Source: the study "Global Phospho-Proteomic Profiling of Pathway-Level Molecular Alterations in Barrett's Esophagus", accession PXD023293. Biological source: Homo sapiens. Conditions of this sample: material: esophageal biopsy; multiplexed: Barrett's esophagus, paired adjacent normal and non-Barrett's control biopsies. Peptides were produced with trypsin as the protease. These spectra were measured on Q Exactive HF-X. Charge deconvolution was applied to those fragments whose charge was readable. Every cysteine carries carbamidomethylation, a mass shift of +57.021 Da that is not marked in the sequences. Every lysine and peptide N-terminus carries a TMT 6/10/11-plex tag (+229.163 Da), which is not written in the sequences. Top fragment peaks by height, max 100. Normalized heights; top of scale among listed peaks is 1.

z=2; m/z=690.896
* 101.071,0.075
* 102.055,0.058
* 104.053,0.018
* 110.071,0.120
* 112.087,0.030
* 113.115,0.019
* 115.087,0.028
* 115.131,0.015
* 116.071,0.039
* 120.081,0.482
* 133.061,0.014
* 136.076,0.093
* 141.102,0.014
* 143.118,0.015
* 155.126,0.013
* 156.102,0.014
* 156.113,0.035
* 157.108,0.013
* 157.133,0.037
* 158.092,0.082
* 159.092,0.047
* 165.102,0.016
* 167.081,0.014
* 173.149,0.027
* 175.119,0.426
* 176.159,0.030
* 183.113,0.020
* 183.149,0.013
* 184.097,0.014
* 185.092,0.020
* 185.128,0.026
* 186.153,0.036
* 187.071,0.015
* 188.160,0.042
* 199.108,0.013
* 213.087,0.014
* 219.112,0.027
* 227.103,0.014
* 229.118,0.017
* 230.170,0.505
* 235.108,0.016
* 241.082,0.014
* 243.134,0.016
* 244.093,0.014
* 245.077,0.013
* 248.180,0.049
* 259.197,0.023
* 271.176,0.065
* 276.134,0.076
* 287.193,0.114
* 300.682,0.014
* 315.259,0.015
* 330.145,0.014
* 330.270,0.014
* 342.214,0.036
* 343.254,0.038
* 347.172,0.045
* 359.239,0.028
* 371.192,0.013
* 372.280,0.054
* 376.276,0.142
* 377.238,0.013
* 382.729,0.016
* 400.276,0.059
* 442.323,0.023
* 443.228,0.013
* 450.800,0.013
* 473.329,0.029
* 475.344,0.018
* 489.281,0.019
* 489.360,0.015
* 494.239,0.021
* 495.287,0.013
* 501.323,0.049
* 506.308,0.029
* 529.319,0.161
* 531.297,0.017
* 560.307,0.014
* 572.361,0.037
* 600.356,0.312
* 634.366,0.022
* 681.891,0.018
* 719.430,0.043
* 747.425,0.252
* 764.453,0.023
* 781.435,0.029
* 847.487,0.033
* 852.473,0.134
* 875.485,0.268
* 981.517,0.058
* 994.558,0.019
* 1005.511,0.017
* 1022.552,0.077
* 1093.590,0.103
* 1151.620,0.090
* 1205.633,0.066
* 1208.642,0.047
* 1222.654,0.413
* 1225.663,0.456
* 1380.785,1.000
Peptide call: GLEAFQFALR
Assignment confidence: almost certain, 99%
Other contenders: -
Mods: only the fixed ones
Monoisotopic mass: 1379.7764 Da
Matched intensity: 65%
Backbone bonds with an ion: 9 of 9
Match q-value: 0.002
Source protein: Protein mab-21-like 4 (MAB21L4, Q08AI8)
Peak annotations: 101.07 = immonium Q | 102.06 = immonium E | 112.09 = immonium R-NH3 | 120.08 = immonium F | 157.11 = y1-H2O+ | 158.09 = y1-NH3+ | 175.12 = y1+ | 230.17 = intact tag | 259.20 = a1+ | 271.18 = y2-NH3+ | 287.19 = b1+ | 342.21 = y3-NH3+ | 347.17 = int. AFQ | 359.24 = y3+ | 372.28 = a2+ | 400.28 = b2+ | 489.28 = y4-NH3+ | 494.24 = int. AFQF | 501.32 = a3+ | 506.31 = y4+ | 529.32 = b3+ | 572.36 = a4+ | 600.36 = b4+ | 634.37 = y5+ | 681.89 = parent-H2O++ | 719.43 = a5+ | 747.43 = b5+ | 781.44 = y6+ | 847.49 = a6+ | 852.47 = y7+ | 875.49 = b6+ | 981.52 = y8+ | 994.56 = a7+ | 1022.55 = b7+ | 1093.59 = b8+ | 1380.79 = parent+